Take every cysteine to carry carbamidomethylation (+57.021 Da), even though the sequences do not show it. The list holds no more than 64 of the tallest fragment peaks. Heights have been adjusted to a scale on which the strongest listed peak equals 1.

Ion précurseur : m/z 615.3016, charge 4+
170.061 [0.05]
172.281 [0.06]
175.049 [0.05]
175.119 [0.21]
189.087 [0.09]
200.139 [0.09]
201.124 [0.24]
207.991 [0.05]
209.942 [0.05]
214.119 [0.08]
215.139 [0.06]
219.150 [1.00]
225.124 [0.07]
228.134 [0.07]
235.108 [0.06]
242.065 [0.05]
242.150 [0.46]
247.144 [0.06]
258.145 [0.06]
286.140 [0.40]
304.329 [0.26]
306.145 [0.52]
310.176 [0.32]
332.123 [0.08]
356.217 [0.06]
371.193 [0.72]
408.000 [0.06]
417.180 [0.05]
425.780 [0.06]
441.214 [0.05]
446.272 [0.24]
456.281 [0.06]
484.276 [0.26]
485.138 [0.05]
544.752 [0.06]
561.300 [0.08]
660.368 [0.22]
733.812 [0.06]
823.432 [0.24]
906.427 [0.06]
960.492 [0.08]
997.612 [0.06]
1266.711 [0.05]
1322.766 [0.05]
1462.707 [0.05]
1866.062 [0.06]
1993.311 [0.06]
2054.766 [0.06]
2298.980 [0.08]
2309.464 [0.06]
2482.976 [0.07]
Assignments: 175.12 (y1), 219.15 (a2), 247.14 (b2), 286.14 (int(DGL)), 417.18 (int(DGLM)), 446.27 (y4), 561.30 (y5), 660.37 (y6), 823.43 (y7), 960.49 (y8)
Plausible peptides:
  FVDGLMIHSGEPTNHYVDTAVR - 90%
Molecular formula: C108H164N30O34S
Share of listed intensity explained: 35%
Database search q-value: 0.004
Order not fixed by the main ion series: F1-V2, D3-N14, T19-V21

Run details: The digestion used trypsin. Acquisition instrument: Q Exactive.